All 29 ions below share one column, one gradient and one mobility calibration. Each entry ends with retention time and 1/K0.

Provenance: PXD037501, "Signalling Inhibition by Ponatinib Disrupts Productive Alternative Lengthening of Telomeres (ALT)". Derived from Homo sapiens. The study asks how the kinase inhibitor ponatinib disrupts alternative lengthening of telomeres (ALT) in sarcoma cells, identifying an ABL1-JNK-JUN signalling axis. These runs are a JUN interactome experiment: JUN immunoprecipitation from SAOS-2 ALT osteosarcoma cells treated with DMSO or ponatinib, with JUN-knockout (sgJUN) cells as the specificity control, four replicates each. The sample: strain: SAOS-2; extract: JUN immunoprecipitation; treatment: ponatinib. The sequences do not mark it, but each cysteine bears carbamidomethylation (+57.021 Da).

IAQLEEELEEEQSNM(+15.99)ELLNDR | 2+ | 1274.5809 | 69.0 min | 1.213
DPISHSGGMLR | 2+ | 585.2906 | 22.2 min | 0.844
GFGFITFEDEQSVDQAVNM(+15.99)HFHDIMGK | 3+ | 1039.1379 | 80.8 min | 1.050
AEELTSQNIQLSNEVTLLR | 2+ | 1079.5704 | 73.8 min | 1.161
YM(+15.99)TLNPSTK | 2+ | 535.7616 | 16.4 min | 0.819
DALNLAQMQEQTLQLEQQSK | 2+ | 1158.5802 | 75.4 min | 1.203
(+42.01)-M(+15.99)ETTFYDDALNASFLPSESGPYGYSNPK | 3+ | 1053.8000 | 84.2 min | 1.042
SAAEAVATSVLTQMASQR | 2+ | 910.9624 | 74.4 min | 1.154
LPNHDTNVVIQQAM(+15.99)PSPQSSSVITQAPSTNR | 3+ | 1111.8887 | 45.6 min | 1.025
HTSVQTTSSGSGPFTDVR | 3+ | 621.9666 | 24.3 min | 0.791
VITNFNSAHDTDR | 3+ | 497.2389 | 17.9 min | 0.758
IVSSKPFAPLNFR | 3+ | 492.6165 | 48.2 min | 0.751
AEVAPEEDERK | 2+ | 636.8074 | 10.5 min | 0.864
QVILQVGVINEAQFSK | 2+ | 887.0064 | 71.6 min | 1.038
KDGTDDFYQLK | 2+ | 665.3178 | 29.2 min | 0.922
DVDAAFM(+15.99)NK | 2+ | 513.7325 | 21.7 min | 0.792
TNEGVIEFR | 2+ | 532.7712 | 33.3 min | 0.802
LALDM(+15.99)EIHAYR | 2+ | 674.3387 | 37.7 min | 0.945
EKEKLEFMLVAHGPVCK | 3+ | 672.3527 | 40.7 min | 0.907
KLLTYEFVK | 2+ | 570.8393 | 39.2 min | 0.864
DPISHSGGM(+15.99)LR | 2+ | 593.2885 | 14.6 min | 0.868
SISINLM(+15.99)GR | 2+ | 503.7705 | 35.2 min | 0.784
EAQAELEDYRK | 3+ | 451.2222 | 16.6 min | 0.721
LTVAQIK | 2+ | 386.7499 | 23.4 min | 0.713
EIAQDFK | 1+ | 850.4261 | 19.4 min | 1.209
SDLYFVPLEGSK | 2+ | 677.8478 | 66.1 min | 0.900
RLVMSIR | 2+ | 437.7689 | 21.0 min | 0.776
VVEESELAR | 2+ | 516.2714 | 19.6 min | 0.803
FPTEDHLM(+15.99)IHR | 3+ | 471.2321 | 25.5 min | 0.780